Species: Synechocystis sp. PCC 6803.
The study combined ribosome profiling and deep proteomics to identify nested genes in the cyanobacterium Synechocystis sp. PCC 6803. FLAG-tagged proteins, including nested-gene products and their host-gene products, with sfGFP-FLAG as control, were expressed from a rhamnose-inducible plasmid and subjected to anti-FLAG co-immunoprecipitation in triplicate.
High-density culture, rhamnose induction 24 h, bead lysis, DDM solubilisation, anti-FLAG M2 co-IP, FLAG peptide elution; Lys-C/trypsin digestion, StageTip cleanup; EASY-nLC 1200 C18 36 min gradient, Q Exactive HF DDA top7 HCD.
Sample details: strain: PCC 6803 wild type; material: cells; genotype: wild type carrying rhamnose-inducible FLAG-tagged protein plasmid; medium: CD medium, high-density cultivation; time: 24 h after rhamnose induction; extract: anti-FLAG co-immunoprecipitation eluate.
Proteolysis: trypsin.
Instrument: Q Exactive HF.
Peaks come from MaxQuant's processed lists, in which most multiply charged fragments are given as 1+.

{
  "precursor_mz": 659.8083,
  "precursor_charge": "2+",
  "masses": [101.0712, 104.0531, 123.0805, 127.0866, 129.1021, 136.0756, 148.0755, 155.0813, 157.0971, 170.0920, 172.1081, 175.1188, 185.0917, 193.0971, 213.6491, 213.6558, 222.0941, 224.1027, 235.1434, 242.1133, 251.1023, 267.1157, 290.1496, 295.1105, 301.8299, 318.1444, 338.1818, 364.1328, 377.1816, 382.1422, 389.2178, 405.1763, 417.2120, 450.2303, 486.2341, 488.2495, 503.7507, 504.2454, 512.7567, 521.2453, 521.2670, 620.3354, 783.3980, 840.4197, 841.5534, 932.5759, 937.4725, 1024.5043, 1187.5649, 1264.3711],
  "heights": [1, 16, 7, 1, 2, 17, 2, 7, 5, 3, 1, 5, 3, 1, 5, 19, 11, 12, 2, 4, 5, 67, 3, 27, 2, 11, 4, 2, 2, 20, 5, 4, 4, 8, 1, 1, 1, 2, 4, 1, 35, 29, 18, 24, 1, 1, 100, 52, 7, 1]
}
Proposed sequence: MYSPGYVATSSR
ID confidence: confident, 99%
Next best: nothing close
Backbone bonds with an ion: 9 of 11
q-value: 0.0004
Labelled peaks: 175.1188 is y1 +R | 450.2303 is y4 +TSS | 521.2670 is y5 +A | 620.3354 is y6 +V | 783.3980 is y7 +Y | 840.4197 is y8 +G | 937.4725 is y9 +P | 1024.5043 is y10 +S | 512.7567 is y10(2+) | 1187.5649 is y11 +Y | 295.1105 is b2 +MY | 382.1422 is b3 +S | 504.2454 is y5-NH3 | 503.7507 is y10-H2O(2+) | 364.1328 is b3-H2O | 267.1157 is a2 | 127.0866 is internal PG-CO | 155.0813 is internal PG | 157.0971 is internal SP-CO | 185.0917 is internal SP | 224.1027 is internal SPG-H2O | 242.1133 is internal SPG | 251.1023 is internal YS | 318.1444 is internal PGY | 405.1763 is internal YSPG | 417.2120 is internal PGYV | 488.2495 is internal PGYVA | 104.0531 is imm(M) | 136.0756 is imm(Y)